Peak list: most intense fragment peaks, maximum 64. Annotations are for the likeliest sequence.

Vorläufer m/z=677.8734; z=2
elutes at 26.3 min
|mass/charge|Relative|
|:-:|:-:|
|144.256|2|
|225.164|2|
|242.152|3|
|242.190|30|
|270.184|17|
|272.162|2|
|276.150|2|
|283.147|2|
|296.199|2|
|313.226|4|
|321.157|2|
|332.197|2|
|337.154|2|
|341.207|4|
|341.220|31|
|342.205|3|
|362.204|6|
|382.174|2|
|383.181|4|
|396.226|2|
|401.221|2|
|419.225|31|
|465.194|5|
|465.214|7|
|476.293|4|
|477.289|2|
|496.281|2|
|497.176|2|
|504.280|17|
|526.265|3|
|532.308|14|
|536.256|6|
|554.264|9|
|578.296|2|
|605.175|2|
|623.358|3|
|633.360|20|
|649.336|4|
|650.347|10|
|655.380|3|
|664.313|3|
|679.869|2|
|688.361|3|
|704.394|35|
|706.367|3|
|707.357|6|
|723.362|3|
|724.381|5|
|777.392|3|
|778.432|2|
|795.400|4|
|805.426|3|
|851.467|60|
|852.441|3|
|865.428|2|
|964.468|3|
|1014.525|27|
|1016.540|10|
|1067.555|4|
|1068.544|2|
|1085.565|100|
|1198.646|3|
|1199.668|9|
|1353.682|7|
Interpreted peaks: 362.204 -> y4, 419.225 -> y5, 532.308 -> y6, 633.360 -> y7, 704.394 -> y8, 851.467 -> y9, 1014.525 -> y10, 1085.565 -> y11, 1198.646 -> y12, 270.184 -> b2, 341.220 -> b3, 504.280 -> b4, 401.221 -> y5-H2O, 1067.555 -> y11-H2O, 1068.544 -> y11-NH3, 805.426 -> b7-H2O, 242.190 -> a2, 313.226 -> a3, 242.152 -> internal IGA, 272.162 -> internal TIG, 382.174 -> internal AYF
Proposed sequence: [+57.0215]-VIAYFATIGASGK (medium)

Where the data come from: Enzyme: trypsin. Instrument = timsTOF Pro.